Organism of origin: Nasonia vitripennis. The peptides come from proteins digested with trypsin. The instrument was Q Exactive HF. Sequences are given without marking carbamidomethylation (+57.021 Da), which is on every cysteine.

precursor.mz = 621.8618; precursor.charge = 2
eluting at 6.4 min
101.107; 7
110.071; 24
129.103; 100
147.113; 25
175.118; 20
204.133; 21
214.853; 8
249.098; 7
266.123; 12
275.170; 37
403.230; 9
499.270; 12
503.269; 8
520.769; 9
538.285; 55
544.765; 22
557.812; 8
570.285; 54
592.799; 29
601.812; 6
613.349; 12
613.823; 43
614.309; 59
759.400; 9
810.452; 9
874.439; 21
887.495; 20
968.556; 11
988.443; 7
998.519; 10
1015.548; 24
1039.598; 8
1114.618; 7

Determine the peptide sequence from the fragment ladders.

The precursor sits at m/z 621.8618 with charge 2+, so the neutral mass is 1241.709 Da.

y ions, from the C-terminus, starting at water plus a proton (19.018):
y1 147.113: +128.095 = K
y2 204.133: +57.020 = G
y3 275.170: +71.037 = A
y4 403.230: +128.060 = Q
y ion 759.400: +356.170 = a stretch that the mass alone does not identify
y ion 887.495: +128.095 = K
y ion 1015.548: +128.053 = Q
y ion 1114.618: +99.070 = V
What is left from the last y ion to MH+: 128.10 = K

The b ions, taken from the N-terminus, build up from a proton (1.007):
b ion 968.556: +967.549 = a stretch that the mass alone does not identify
b ion 1039.598: +71.042 = A
Subtracting water and the last b ion from MH+: 185.11 = a gap (could be G + K, in either order)

The steps fix KVQK[gap 356.170]QAGK, where a mass stands for residues that they leave open.

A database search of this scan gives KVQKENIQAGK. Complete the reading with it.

356.170 = ENI (calculated 356.170)
Peptide mass: 1241.709 Da (calculated).

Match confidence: confident, 99%
Explained peaks: 101.107: a1; 129.103: y1-H2O; 147.113: y1; 204.133: y2; 275.170: y3; 403.230: y4; 499.270: y9-H2O++; 557.812: y10++; 613.349: parent-NH3++; 759.400: y7; 887.495: y8; 968.556: b8; 998.519: y9-NH3; 1015.548: y9; 1039.598: b9; 1114.618: y10